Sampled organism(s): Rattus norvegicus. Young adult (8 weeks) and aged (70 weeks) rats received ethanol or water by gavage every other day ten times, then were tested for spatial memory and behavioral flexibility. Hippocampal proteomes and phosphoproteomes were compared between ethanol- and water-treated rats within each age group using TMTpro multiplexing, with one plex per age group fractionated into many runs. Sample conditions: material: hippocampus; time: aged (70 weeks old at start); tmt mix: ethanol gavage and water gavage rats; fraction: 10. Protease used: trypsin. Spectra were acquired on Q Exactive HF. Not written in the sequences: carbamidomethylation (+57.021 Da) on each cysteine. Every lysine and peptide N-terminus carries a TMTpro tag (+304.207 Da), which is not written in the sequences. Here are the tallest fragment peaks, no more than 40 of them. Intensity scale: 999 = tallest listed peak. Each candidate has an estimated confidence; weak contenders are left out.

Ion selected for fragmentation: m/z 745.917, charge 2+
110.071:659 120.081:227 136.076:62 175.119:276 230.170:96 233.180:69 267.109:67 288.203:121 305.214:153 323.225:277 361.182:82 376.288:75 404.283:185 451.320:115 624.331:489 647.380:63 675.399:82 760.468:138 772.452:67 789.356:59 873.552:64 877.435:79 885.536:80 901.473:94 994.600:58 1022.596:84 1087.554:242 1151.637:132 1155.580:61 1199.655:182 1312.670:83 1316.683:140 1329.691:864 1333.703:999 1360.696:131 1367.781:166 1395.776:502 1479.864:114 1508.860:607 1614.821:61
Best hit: VWGLLQEADR
Reliability: firm
Modified residues: only the fixed ones
Molecular formula: C61[13C]7H108N16[15N]2O19
Cleavages seen: 7 of 9
Neutral mass: 1489.819 Da
Annotation: [(175.119, "y1"), (305.214, "cleaved tag"), (361.182, "y3"), (376.288, "a1"), (404.283, "b1"), (647.380, "b3"), (760.468, "b4"), (873.552, "b5"), (901.473, "y8"), (1087.554, "y9")]